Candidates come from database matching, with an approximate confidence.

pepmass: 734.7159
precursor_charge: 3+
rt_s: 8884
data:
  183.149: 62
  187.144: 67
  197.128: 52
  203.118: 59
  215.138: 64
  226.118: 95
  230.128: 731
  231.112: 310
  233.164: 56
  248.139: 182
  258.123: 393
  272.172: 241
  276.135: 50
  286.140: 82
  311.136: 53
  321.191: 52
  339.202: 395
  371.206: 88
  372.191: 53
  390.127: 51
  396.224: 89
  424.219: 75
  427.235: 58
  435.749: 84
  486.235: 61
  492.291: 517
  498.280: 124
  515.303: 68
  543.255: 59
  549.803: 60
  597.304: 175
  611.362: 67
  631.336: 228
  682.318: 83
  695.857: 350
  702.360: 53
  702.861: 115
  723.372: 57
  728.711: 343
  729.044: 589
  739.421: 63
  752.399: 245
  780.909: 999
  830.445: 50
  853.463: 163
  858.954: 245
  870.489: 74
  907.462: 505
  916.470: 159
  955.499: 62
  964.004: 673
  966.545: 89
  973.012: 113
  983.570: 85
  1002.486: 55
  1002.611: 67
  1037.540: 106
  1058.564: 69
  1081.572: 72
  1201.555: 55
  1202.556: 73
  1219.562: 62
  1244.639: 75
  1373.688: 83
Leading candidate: QFLD[Dehydrated]GVGIEYDINQISRPR
Confidence: fairly confident
Elemental formula: C98H152N28O30 | Calculated mass: 2201.1229 Da | Error: +1.3 ppm | Cleavages seen: 14 of 18 | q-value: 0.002 | Source protein: Sulfite reductase, dissimilatory-type, alpha subunit (dsrA-1, Q8K5E9) | Observed mass: 2201.126 Da
Fragment ions: 780.909: y13++; 964.004: y17++; 729.044: prec-NH3+++; 492.291: y8++; 907.462: y16++; 258.123: b2-H2O; 695.857: y11++; 728.711: prec-H2O+++; 858.954: y15++; 752.399: y12++; 272.172: y2; 631.336: y10++; 248.139: a2; 853.463: y7-NH3; 498.280: y4-NH3; 1037.540: y18++; 966.545: y8-NH3; 371.206: b3-H2O; 983.570: y8; 435.749: y7++; 1373.688: y11-NH3; 682.318: b7-NH3; 1244.639: y10-NH3; 870.489: y7; 1202.556: b11-H2O iso1; 1081.572: y9-NH3; 515.303: y4; 611.362: y5-NH3; 739.421: y6-NH3; 1219.562: b11; 955.499: y17-NH3++; 486.235: b4; 549.803: y9++; 543.255: b5; 427.235: y7-NH3++; 1201.555: b11-H2O; 311.136: D[Dehydrated]GVG internal; 372.191: b3-NH3; 830.445: y14++; 276.135: b2

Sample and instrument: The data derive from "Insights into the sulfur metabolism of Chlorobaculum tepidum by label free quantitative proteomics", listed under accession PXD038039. Taxon: Chlorobaculum tepidum TLS. Conditions of this sample: material: whole cell lysate; time: 20 hours post incubation. Protease: trypsin. The peptide ions were fragmented by HCD.